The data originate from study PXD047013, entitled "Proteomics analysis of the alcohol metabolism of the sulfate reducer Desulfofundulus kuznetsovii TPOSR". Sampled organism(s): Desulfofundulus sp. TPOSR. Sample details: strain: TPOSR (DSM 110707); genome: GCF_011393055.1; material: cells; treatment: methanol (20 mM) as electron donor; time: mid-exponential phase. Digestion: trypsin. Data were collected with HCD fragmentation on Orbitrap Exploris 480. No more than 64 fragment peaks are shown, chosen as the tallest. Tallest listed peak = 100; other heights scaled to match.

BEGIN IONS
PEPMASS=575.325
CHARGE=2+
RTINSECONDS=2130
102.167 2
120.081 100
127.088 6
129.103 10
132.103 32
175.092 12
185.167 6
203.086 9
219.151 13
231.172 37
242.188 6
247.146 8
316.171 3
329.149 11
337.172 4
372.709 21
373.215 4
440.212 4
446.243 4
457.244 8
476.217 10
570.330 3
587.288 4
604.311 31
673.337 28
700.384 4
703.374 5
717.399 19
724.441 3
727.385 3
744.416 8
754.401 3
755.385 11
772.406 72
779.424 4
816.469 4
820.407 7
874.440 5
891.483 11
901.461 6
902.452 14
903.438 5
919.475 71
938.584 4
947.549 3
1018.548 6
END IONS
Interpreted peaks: 132.103 [y1 +I]; 231.172 [y2 +V]; 203.086 [b2 +AM]; 316.171 [b3 +L]; 673.337 [b6 +KND]; 337.172 [b6^2]; 772.406 [b7 +V]; 919.475 [b8 +F]; 1018.548 [b9 +V]; 816.469 [y7-H2O]; 754.401 [b7-H2O]; 755.385 [b7-NH3]; 901.461 [b8-H2O]; 902.452 [b8-NH3]; 175.092 [a2]; 744.416 [a7]; 891.483 [a8]; 219.151 [VF-CO internal]; 242.188 [LK internal]; 247.146 [VF internal]; 329.149 [NDV internal]; 457.244 [KNDV internal]; 476.217 [NDVF internal]; 120.081 [immonium F]
ID: AMLKNDVFVI (high)
Mods: none; Formula: C53H88N12O14S; Calculated mass: 1148.6264 Da; Bond coverage: 6 of 9; Observed mass: 1148.635 Da; Termini: one end was not made by the enzyme